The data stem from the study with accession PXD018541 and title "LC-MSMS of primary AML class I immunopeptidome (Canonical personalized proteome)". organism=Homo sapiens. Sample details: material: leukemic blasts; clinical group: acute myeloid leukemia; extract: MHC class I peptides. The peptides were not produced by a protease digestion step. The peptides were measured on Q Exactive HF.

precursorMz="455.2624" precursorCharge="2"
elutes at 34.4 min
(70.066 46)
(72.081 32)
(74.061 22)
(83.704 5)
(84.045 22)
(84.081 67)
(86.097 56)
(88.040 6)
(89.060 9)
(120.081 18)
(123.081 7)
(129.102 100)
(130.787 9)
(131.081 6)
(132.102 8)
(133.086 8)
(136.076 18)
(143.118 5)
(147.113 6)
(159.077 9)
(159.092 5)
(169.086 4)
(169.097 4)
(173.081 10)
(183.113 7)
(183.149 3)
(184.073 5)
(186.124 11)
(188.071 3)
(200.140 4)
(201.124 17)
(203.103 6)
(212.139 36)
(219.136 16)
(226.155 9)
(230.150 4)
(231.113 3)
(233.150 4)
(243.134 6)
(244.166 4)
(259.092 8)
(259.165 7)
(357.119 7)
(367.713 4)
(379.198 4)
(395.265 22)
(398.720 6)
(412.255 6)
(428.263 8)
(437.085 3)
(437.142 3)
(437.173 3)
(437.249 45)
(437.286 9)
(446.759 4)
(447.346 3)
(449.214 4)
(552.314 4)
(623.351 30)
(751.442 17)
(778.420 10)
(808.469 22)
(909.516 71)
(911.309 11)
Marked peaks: {"74.061": "a1+", "84.081": "imm. K-NH3", "86.097": "imm. L/I", "131.081": "a2+", "132.102": "y1+", "136.076": "imm. Y", "159.077": "b2+", "233.150": "y2+", "367.713": "y6-NH3++", "552.314": "y4+", "623.351": "y5+", "751.442": "y6+", "778.420": "b7+", "808.469": "y7+", "909.516": "prec+"}
Top candidate: TGKARYTL (confidence 0.99)
Share of listed intensity explained: 37%; Bonds covered: 6 of 7; Organism: Homo sapiens; Residues the ladder does not order: R5-Y6